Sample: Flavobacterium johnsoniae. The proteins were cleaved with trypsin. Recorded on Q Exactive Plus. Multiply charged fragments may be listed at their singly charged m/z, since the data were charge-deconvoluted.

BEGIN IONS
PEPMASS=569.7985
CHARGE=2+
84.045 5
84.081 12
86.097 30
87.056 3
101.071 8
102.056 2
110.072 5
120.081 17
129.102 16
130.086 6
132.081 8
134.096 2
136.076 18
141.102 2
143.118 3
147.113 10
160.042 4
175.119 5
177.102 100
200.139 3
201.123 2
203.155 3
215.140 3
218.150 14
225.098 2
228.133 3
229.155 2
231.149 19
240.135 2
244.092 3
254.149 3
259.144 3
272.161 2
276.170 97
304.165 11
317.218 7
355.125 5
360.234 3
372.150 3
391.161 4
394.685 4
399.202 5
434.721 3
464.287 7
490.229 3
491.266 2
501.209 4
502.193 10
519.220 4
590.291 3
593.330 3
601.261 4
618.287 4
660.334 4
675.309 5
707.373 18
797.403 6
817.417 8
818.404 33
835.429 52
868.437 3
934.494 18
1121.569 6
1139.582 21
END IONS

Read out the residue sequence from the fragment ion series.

Taking the precursor at m/z 569.7985 with its charge of 2+, we get a neutral mass of 1137.582 Da.

y ions: C-terminus first, starting mass water plus a proton (19.018):
y1 147.113: +128.095 = K
y2 218.150: +71.037 = A
y3 317.218: +99.068 = V
y4 464.287: +147.069 = F
y5 593.330: +129.043 = E
y6 707.373: +114.043 = N
y7 835.429: +128.056 = Q
y8 934.494: +99.065 = V
Delta (MH+ - last y): 204.10 = a gap consistent with F + G

b ions: N-terminus first, starting mass one proton (1.007):
b2 304.165: +303.158 = a gap consistent with F + R
b(n) 675.309: +371.144 = an open gap

Together the steps give <gap 204.10>VQNEFVAK, with each open stretch written as its mass.

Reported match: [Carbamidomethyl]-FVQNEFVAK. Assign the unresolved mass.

204.10 Da is [Carbamidomethyl]-F, whose residues add up to 204.090.
The whole peptide comes to 1137.582 Da, against 1137.582 measured.

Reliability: 85%
Fragment annotation:
y(1) 147.113
y(2) 218.150
y(3) 317.218
y(4) 464.287
y(5) 593.330
y(6) 707.373
y(7) 835.429
y(8) 934.494
b(2) 304.165
b(5) 675.309
y(1)-H2O 129.102
y(1)-NH3 130.086
y(2)-H2O 200.139
y(2)-NH3 201.123
y(7)-H2O 817.417
y(7)-NH3 818.404
a(1) 177.102
a(2) 276.170
internal VQ 228.133
internal NE 244.092
internal QNE 372.150
internal NEF 391.161
internal NEFV 490.229
internal QNEF 519.220
imm. E-H2O 84.045
imm. K-NH3 84.081
imm. N 87.056
imm. Q 101.071
imm. E 102.056
imm. F 120.081